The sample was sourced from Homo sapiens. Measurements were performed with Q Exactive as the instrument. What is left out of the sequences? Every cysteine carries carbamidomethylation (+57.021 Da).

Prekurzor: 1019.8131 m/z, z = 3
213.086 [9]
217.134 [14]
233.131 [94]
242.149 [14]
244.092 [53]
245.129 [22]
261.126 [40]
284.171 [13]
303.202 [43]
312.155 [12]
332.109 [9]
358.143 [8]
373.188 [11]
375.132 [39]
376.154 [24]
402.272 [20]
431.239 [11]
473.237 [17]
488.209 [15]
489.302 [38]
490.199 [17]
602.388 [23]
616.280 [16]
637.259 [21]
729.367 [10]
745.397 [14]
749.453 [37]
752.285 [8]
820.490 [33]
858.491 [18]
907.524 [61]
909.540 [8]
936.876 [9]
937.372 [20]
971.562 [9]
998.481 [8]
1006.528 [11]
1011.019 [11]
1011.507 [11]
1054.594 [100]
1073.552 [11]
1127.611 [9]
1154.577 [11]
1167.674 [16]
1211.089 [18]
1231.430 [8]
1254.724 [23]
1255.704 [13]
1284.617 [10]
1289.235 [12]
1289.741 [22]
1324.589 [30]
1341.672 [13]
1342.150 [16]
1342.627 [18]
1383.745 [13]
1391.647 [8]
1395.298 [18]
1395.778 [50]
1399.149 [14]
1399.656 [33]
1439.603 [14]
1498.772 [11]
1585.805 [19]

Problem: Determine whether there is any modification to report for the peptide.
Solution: Yes, it has oxidation on M1.

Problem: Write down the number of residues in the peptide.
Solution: It contains 27 residues.

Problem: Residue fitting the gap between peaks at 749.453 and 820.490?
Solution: Gap of 71.037 observed, consistent with residue mass 71.037 for alanine (A).

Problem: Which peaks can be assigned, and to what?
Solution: {"y3": 303.202, "y4": 402.272, "y5": 489.302, "y6": 602.388, "y7": 749.453, "y8": 820.490, "y9": 907.524, "y10": 1054.594, "y11": 1167.674, "y12": 1254.724, "y13": 1383.745, "y14": 1498.772, "y15": 1585.805, "y20(2+)": 1073.552, "y22(2+)": 1211.089, "y23(2+)": 1284.617, "y25(2+)": 1399.149, "b2": 261.126, "b3": 376.154, "b4": 490.199, "b5": 637.259, "b6": 752.285, "b10": 1231.430, "b3-64": 312.155, "b3-18": 358.143, "b16-18(2+)": 936.876, "b16-17(2+)": 937.372, "a2": 233.131, "parent-64(3+)": 998.481, "int SDE": 332.109, "y25(2+) M+1": 1399.656}

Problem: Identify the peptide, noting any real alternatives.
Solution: M[Oxidation]LDNFDCFGDKLSDESIFSAFLSVVGK
How sure: 99%

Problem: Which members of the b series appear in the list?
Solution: b2, b3, b4, b5, b6 and b10.

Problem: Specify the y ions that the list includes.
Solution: y3, y4, y5, y6, y7, y8, y9, y10, y11, y12, y13, y14, y15, y20, y22, y23 and y25.

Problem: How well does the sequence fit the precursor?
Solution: That is an error of +0.9 ppm, since the calculated m/z is 1019.8122.

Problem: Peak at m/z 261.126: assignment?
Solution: m/z 261.126 is assigned as b2, that is, the first 2 residues (ML), charge 1+.